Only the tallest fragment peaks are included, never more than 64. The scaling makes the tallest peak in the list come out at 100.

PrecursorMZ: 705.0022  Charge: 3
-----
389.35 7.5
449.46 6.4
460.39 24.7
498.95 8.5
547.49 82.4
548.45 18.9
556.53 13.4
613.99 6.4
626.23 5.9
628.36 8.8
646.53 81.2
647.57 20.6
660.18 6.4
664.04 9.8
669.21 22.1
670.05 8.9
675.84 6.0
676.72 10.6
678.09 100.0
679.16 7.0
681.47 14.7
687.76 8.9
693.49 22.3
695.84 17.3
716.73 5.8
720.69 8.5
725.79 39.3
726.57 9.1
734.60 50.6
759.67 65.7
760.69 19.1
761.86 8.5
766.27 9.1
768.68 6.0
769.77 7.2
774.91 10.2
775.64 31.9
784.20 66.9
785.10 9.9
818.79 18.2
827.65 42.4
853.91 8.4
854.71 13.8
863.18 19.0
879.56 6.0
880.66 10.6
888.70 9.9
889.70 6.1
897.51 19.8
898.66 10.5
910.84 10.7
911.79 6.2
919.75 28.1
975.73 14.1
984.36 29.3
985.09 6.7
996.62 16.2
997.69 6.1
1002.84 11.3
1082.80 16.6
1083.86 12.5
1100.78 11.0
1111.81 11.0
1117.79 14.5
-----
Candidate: ADHEEVSEVDNELVSAIEK
Posterior probability: 0.99
PTMs: none; Molecular formula: C88H141N23O37; Precursor mass error: -0.5 ppm; Explained intensity: 65%; Bonds covered: 12 of 18; Neutral mass: 2111.985 Da; Residues the ladder does not order: A1-V6, S7-E8
Peak assignments:
389.35: y3 +IEK
460.39: y4 +A
547.49: y5 +S
646.53: y6 +V
759.67: y7 +L
888.70: y8 +E
1002.84: y9 +N
1117.79: y10 +D
681.47: b6
897.51: b8 +SE
449.46: b8^2
996.62: b9 +V
498.95: b9^2
556.53: b10^2 +D
678.09: b12^2 +NE
734.60: b13^2 +L
784.20: b14^2 +V
827.65: b15^2 +S
863.18: b16^2 +A
919.75: b17^2 +I
984.36: b18^2 +E
879.56: b8-18
548.45: y5+i
647.57: y6+i
760.69: y7+i
889.70: y8+i
898.66: b8+i
997.69: b9+i

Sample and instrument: The analysed material came from Selaginella moellendorffii. The sample was digested using trypsin. Recorded on Orbitrap Fusion Lumos. MS2 resolution: low (0.5 m/z tolerance).